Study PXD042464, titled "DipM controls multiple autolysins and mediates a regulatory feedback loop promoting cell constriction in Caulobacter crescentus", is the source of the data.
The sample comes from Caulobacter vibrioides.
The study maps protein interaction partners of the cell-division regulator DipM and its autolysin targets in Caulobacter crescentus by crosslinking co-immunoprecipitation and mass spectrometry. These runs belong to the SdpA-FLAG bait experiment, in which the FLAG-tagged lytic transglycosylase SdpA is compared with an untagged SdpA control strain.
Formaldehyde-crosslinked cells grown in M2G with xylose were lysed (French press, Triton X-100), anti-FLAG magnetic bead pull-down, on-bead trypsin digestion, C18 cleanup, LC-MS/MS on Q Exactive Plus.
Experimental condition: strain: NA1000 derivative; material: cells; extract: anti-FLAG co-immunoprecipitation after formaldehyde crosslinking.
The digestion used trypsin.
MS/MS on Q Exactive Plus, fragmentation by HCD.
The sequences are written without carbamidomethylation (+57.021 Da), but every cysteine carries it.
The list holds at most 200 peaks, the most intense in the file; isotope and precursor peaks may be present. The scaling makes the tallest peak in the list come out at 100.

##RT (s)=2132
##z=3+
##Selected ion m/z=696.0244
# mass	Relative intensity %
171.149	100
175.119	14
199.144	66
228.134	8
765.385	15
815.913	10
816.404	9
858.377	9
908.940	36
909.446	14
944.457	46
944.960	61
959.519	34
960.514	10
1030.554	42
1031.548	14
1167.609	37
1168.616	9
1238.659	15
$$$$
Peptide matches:
- VVAGETAGYAHAAEISEAAIR | highly likely
PTMs: none; Molecular formula: C90H144N26O31; Share of listed intensity explained: 94%; Backbone bonds with an ion: 9 of 20
Peak labels:
171.149: a2
199.144: b2
944.960: y19^2+i
944.457: y19^2
1030.554: y10
1167.609: y11
908.940: y18^2
959.519: y9
765.385: y15^2
1238.659: y12
909.446: y18^2+i
175.119: y1
960.514: y9+i
815.913: y16^2
1168.616: y11+i
228.134: internal VAG